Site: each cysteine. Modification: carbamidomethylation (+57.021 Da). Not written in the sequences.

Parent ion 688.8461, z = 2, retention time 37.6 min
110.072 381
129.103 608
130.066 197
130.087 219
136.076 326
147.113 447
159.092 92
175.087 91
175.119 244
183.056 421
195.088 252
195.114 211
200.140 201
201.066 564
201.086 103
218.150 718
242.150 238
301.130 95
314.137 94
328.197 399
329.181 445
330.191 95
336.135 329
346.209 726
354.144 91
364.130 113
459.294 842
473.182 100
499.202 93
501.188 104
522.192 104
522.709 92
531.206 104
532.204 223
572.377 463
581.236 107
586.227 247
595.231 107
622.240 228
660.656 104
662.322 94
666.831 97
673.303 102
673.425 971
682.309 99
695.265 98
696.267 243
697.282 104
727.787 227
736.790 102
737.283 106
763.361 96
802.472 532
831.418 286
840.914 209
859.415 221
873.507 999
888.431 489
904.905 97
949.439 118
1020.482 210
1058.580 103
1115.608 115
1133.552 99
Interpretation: [Carbamyl]-MSGGQAETLLQAK
Assignment confidence: 0.99
Modified residues: carbamylation on the N-terminus; Monoisotopic mass: 1375.6766 Da; Precursor mass error: +0.8 ppm; Cleavages seen: 10 of 12; Residues the ladder does not order: M1-S2, G4-Q5
Ions assigned: 129.103 [y1-18], 130.087 [y1-17], 147.113 [y1], 200.140 [y2-18], 201.086 [internal-AE], 218.150 [y2], 242.150 [internal-LQ], 328.197 [y3-18], 329.181 [y3-17], 346.209 [y3], 459.294 [y4], 572.377 [y5], 673.425 [y6], 802.472 [y7], 873.507 [y8], 1058.580 [y10], 1115.608 [y11]

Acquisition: Sample source (organism): Homo sapiens. Fragmented by HCD.